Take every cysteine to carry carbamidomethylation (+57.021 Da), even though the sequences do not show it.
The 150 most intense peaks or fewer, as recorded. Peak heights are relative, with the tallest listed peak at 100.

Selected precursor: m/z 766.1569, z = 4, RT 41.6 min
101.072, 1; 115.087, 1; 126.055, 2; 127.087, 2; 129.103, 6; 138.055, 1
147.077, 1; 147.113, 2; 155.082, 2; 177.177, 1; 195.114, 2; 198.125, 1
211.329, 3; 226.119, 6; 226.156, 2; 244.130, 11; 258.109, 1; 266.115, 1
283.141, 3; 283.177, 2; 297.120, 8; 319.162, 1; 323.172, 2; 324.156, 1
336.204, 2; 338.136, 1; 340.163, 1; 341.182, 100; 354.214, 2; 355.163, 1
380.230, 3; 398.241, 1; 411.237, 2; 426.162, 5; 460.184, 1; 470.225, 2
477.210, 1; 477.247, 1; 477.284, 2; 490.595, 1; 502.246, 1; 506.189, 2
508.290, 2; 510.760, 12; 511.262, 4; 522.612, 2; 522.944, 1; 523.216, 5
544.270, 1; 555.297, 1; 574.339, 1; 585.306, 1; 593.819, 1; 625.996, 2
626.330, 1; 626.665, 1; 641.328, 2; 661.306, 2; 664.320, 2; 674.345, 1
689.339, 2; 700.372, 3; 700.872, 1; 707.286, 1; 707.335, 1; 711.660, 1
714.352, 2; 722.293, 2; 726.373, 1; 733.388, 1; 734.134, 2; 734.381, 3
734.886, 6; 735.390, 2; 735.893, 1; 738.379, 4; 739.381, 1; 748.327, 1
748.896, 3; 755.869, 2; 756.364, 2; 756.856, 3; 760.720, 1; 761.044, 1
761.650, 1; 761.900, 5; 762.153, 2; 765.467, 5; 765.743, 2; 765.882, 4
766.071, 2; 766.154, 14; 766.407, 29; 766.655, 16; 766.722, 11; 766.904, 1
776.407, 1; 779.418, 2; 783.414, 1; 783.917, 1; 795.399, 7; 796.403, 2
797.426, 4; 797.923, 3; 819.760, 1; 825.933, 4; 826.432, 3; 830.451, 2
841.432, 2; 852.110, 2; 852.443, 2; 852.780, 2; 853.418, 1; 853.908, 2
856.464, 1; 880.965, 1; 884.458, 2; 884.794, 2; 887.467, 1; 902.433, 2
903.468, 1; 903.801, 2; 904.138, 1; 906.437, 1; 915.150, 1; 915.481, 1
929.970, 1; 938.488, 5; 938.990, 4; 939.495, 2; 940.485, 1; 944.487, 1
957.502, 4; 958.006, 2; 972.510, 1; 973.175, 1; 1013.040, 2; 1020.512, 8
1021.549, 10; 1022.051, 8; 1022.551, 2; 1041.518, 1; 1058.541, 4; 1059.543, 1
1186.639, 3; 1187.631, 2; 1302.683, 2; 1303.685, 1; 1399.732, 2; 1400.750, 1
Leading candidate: KPQGPPPQGGNKPQGPPPPGKPQGPPPQGDK, 99%
Elemental formula: C136H213N41O40; Precursor error: +3.0 ppm; Intensity explained: 56%; Residues whose order the peaks leave open: P7-Q8, P13-Q14, P19-G20, P22-Q23, P27-Q28, G29-D30
Assigned peaks: y1 at 147.113; y3 at 319.162; y5 at 544.270; y6 at 641.328; y7 at 738.379; y8 at 795.399; y10 at 1020.512; y10++ at 510.760; y13 at 1302.683; y14 at 1399.732; y14++ at 700.372; y15++ at 748.896; y16++ at 797.426; y17++ at 825.933; y19++ at 938.488; y19+++ at 625.996; y25+++ at 819.760; y26+++ at 852.110; y27+++ at 884.458; y28+++ at 903.468; y30++++ at 734.134; b2 at 226.156; b3 at 354.214; b4 at 411.237; b5 at 508.290; b8 at 830.451; b9 at 887.467; b10 at 944.487; b11 at 1058.541; b12 at 1186.639; b12++ at 593.819; b15++ at 734.886; b16++ at 783.414; b16+++ at 522.612; b20++ at 957.502; b21++ at 1021.549; b28+++ at 915.150; b30+++ at 972.510; y1-H2O at 129.103; y2-H2O at 244.130; y9-NH3 at 906.437; y10-NH3++ at 502.246; y18-H2O++ at 880.965; y19-NH3++ at 929.970; b3-H2O at 336.204; b11-NH3 at 1041.518; b12-NH3++ at 585.306; b15-NH3++ at 726.373; b21-NH3++ at 1013.040; parent-H2O++++ at 761.650; parent-NH3++++ at 761.900; parent++++ at 766.154; int PQG at 283.141; int PGK at 283.177; int PPQ at 323.172; int PQGG at 340.163; int PPGK at 380.230; int PQGPP at 477.247; int PPPGK at 477.284; int PPPPGK at 574.339; Imm-Q at 101.072; y10++ 13C at 511.262; b16+++ 13C at 522.944; y19+++ 13C at 626.330; y19+++ 13C2 at 626.665; y14++ 13C at 700.872; y30++++ 13C at 734.381; b15++ 13C at 735.390; b15++ 13C2 at 735.893; y7 13C at 739.381; parent-NH3++++ 13C at 762.153; parent++++ 13C at 766.407; parent++++ 13C2 at 766.655; parent++++ 13C3 at 766.904; b16++ 13C at 783.917; y8 13C at 796.403; y16++ 13C at 797.923; y17++ 13C at 826.432; y26+++ 13C at 852.443; y26+++ 13C2 at 852.780; y27+++ 13C at 884.794; y28+++ 13C at 903.801; y28+++ 13C2 at 904.138; b28+++ 13C at 915.481; y19++ 13C at 938.990; y19++ 13C2 at 939.495; b20++ 13C at 958.006; b21++ 13C at 1022.051; b21++ 13C2 at 1022.551; b11 13C at 1059.543; y13 13C at 1303.685

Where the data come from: The sample is from Homo sapiens. Conditions of this sample: material: stimulated saliva; extract: LysC and trypsin digest; method: nano-LC C18 reversed phase, Q Exactive HF, top12 DDA HCD. The method of fragmentation was HCD.